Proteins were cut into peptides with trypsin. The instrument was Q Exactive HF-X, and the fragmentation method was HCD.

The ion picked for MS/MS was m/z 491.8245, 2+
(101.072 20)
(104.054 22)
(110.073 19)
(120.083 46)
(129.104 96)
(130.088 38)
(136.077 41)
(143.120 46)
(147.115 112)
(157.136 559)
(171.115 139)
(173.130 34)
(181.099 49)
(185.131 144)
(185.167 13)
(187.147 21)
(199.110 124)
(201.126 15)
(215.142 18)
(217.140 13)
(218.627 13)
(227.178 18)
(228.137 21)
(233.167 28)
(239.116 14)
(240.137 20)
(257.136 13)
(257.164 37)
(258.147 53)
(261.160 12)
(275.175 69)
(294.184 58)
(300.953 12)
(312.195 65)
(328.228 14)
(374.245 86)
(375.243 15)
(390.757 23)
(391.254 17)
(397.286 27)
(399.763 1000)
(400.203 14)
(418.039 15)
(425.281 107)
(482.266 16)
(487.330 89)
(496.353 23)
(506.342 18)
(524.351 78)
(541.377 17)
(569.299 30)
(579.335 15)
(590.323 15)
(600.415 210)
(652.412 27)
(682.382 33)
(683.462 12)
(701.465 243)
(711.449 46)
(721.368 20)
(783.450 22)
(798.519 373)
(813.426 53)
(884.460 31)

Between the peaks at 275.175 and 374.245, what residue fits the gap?
The spacing comes out at 99.070. That corresponds to valine (V), residue mass 99.068.

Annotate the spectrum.
101.072 (immonium Q), 129.104 (y1-H2O), 130.088 (y1-NH3), 147.115 (y1), 157.136 (a2), 171.115 (internal PT-CO), 181.099 (internal PT-H2O), 185.131 (b2), 187.147 (internal TL-CO), 199.110 (internal PT), 215.142 (internal TL), 227.178 (internal LL), 228.137 (internal VQ), 257.164 (y2-H2O), 258.147 (y2-NH3), 275.175 (y2), 294.184 (internal IPT-H2O), 312.195 (internal IPT), 328.228 (internal TLL), 374.245 (y3), 390.757 (y7-H2O++), 391.254 (y7-NH3++), 399.763 (y7++), 425.281 (internal IPTL), 487.330 (y4), 524.351 (internal PTLLV), 600.415 (y5), 652.412 (internal PTLLVQ), 701.465 (y6), 798.519 (y7)

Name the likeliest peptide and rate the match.
AIPTLLVQK, 0.99